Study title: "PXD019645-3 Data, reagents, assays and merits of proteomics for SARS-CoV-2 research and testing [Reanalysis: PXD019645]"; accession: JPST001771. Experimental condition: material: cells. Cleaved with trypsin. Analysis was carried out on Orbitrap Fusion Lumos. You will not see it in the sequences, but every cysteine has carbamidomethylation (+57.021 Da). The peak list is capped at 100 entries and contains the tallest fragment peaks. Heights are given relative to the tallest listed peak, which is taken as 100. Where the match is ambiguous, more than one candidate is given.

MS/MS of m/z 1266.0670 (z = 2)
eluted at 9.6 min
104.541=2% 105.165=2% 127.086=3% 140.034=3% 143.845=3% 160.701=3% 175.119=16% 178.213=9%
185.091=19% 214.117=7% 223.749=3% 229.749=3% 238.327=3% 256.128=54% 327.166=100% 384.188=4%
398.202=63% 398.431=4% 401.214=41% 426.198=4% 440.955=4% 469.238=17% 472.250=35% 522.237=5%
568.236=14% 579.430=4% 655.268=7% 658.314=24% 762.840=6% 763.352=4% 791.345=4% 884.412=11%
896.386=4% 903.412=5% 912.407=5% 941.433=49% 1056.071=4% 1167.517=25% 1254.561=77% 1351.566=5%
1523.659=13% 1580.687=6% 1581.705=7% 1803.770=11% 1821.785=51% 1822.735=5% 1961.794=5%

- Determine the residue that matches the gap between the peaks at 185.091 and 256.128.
  The distance between the peaks is 71.037, which fits the residue mass of alanine (A), 71.037.

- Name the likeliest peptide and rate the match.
  (ac)-AAAAAAGPSPGSGPGDSPEGPEGEAPER, 99%

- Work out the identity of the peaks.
  y1+ (175.119), b2+ (185.091), int(AAA) (214.117), b3+ (256.128), b4+ (327.166), y3-NH3+ (384.188), b5+ (398.202), y3+ (401.214), int(PSPGS) (426.198), b6+ (469.238), y4+ (472.250), y6+ (658.314), y8+ (884.412), y9+ (941.433), y11+ (1167.517), y12+ (1254.561), y13-H2O+ (1351.566), y15+ (1523.659), y16+ (1580.687), y19-H2O+ (1803.770), y19+ (1821.785)

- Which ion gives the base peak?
  mz=327.166; ion=b4+; description=the first 4 residues (AAAA), charge 1+

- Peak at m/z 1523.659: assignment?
  The ion observed at m/z 1523.659 is y15+. It represents the last 15 residues (PGDSPEGPEGEAPER), charge 1+.

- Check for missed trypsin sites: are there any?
  Missed sites: 0.

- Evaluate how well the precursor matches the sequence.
  The mass error is -0.5 ppm, as the calculated m/z is 1266.0677.